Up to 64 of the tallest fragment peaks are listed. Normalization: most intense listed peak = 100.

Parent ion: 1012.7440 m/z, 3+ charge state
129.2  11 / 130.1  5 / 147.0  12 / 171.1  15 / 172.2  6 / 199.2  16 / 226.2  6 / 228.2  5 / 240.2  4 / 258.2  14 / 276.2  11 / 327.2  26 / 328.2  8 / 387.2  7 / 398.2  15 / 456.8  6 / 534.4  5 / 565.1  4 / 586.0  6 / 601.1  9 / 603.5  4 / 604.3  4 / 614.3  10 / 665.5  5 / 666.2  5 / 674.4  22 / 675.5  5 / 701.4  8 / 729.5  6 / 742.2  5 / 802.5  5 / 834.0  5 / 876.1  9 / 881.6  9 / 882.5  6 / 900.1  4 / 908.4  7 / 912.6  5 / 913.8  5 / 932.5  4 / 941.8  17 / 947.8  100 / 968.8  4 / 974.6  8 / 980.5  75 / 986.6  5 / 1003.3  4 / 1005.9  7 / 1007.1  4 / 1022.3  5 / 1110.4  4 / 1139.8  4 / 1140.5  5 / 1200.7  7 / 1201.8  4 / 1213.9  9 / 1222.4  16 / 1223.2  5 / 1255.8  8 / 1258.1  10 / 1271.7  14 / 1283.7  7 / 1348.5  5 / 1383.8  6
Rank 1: VVQAPKEEEEDEQEAS(+79.97)EEKAS(+79.97)EEEK
How sure: near certain, 99%
Matched intensity: 47%
Cleavages seen: 11 of 24
Protein: Protein Z-dependent protease inhibitor (SERPINA10, Q9UK55)
Protein positions: 41-65
Precursor neutral mass: 3035.210 Da
Residues the ladder does not order: K6-E8, D11-E12, Q13-A20
Fragment matches: y1-H2O (129.2), y1 (147.0), a2 (171.1), b2 (199.2), y2-H2O (258.2), y2 (276.2), b3 (327.2), b4 (398.2), y4 (534.4), y5-H3PO4 (603.5), y10-H3PO4++ (614.3), y6-H3PO4 (674.4), y6-H3PO4 iso1 (675.5), y5 (701.4), b8 (881.6), b8 iso1 (882.5), parent-H3PO4+++ (980.5), b10 (1139.8), y9-H2O (1140.5), y20-H3PO4++ (1222.4), y20++ (1271.7), b12 (1383.8)

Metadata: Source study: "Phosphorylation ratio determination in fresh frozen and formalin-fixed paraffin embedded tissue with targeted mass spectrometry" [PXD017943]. Sample source (organism): Homo sapiens. Which instrument? Orbitrap Fusion Lumos. Expect fragment mass errors of up to 0.5 m/z.